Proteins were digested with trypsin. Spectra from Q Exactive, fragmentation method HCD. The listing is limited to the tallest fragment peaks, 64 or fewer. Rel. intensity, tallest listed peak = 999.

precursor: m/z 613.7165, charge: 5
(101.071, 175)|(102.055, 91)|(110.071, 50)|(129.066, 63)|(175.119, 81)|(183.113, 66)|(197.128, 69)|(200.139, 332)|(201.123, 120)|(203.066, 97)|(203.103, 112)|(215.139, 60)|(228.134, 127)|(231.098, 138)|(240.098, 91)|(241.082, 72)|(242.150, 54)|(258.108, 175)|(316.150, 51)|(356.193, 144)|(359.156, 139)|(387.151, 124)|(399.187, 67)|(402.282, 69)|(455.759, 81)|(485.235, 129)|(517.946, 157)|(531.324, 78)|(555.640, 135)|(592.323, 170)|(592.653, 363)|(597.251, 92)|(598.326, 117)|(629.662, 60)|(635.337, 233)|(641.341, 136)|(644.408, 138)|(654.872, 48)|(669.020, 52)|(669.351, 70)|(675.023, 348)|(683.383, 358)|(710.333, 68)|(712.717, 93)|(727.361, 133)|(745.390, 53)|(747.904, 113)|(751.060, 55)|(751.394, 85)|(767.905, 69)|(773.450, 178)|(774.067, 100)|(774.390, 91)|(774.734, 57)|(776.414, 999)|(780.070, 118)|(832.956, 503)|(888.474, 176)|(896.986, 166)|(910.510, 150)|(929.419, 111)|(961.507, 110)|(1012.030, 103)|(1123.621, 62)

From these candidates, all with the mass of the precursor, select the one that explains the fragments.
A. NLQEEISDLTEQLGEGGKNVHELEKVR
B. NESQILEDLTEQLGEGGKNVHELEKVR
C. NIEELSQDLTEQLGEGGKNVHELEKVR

NLQEEISDLTEQLGEGGKNVHELEKVR, labeled A. Matching the b and y ions to the spectrum gives 29 for A, 24 for B and 25 for C.

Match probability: 99%
Matched peaks: 776.414 [y14^2]; 832.956 [y15^2]; 683.383 [y12^2]; 675.023 [y18^3]; 200.139 [a2]; 773.450 [y6]; 888.474 [y16-NH3^2]; 258.108 [internal QE]; 101.071 [immonium Q]; 896.986 [y16^2]; 517.946 [y14^3]; 910.510 [y7]; 356.193 [b3]; 359.156 [internal TEQ]; 231.098 [internal TE]; 644.408 [y5]; 641.341 [y17^3]; 555.640 [y15^3]; 727.361 [b6]; 485.235 [b4]; 228.134 [b2]; 387.151 [internal QEE]; 201.123 [internal IS]; 780.070 [y21^3]; 598.326 [y16^3]; 747.904 [y13^2]; 203.103 [internal TE-CO]; 929.419 [b8]; 961.507 [y17^2]; 1012.030 [y18^2]; 203.066 [internal SD]; 712.717 [y19^3]; 597.251 [b5-NH3]; 240.098 [internal QE-H2O]; 102.055 [immonium E]; 751.394 [y20^3 iso1]; 455.759 [y7^2]; 175.119 [y1]; 531.324 [y4]; 402.282 [y3]; 767.905 [y14-NH3^2]; 197.128 [internal LT-H2O]; 710.333 [b6-NH3]; 183.113 [internal IS-H2O]; 1123.621 [y9]; 215.139 [internal LT]; 751.060 [y20^3]; 242.150 [internal LQ]; 316.150 [internal ISD]; 110.071 [immonium H]; 654.872 [y11^2]